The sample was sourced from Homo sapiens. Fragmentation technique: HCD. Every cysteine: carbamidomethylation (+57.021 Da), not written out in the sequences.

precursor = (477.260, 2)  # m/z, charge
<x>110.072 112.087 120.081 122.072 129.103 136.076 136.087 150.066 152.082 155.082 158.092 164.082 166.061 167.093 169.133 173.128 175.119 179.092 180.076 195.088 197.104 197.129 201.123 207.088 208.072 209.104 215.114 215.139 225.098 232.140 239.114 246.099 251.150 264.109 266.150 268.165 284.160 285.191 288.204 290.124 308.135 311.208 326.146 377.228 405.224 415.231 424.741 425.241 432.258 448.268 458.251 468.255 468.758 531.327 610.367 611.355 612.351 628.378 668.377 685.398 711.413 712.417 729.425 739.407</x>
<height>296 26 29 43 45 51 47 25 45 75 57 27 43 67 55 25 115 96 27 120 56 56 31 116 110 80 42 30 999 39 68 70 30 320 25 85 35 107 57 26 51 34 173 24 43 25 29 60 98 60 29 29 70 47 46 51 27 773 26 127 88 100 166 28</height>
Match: SHTPVSLGR
Estimated confidence: 99%
Could also be: n/a
Calculated mass: 952.5090 Da
Protein match: Tubulointerstitial nephritis antigen-like (TINAGL1, Q9GZM7)
Protein positions: 382-390
Measured neutral mass: 952.505 Da
Peaks accounted for:
y1	175.119
y2	232.140
y4	432.258
y5	531.327
y6	628.378
y7	729.425
b2	225.098
b3	326.146
y1-NH3	158.092
y2-NH3	215.114
y4-NH3	415.231
y6-H2O	610.367
y6-NH3	611.355
y7-H2O	711.413
y8-H2O^2	424.741
b2-H2O	207.088
b3-H2O	308.135
a2	197.104
parent-H2O^2	468.255
internal PV-CO	169.133
internal SL-CO	173.128
internal PV	197.129
internal SL	201.123
internal HT	239.114
internal PVS-H2O	266.150
internal PVS	284.160
imm. H	110.072
imm. R-NH3	112.087